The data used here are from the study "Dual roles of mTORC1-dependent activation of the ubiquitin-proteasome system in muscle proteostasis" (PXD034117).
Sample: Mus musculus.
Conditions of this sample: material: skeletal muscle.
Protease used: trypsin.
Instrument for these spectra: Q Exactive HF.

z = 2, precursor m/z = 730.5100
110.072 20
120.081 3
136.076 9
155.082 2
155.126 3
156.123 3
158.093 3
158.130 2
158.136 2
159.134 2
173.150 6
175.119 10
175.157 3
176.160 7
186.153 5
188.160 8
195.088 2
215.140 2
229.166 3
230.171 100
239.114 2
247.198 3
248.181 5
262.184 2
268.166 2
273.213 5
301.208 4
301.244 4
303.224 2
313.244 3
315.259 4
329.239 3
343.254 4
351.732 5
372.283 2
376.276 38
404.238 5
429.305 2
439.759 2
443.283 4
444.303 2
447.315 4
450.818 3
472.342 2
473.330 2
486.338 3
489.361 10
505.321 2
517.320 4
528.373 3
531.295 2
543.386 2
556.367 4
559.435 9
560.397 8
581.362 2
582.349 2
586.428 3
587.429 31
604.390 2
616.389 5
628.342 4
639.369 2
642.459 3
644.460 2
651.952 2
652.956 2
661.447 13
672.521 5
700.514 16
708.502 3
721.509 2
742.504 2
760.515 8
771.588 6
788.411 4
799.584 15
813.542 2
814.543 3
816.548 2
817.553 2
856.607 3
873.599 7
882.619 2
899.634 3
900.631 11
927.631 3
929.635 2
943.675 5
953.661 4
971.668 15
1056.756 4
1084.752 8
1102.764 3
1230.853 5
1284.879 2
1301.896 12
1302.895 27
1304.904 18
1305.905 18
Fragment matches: 230.171 -> tag ion, 376.276 -> y1+, 450.818 -> b4++, 486.338 -> b5++, 489.361 -> y2+, 559.435 -> a1+, 560.397 -> y3+, 587.429 -> b1+, 661.447 -> y4+, 672.521 -> a2+, 700.514 -> b2+, 721.509 -> precursor-H2O++, 742.504 -> y5-H2O+, 760.515 -> y5+, 771.588 -> a3+, 799.584 -> b3+, 873.599 -> y6+, 882.619 -> b4-H2O+, 900.631 -> b4+, 943.675 -> a5+, 953.661 -> b5-H2O+, 971.668 -> b5+, 1056.756 -> a6+, 1084.752 -> b6+
Best hit: (+229.16)-K(+229.16)LVTAIK(+229.16) [0.90]
Modifications: a TMT 6/10/11-plex tag on the N-terminus, a TMT 6/10/11-plex tag on K1 and a TMT 6/10/11-plex tag on K7
Backbone bonds with an ion: 6 of 6
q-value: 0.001
From protein: Selenoprotein W (Selenow, P63300)
Organism: Mus musculus
Residues whose order the peaks leave open: none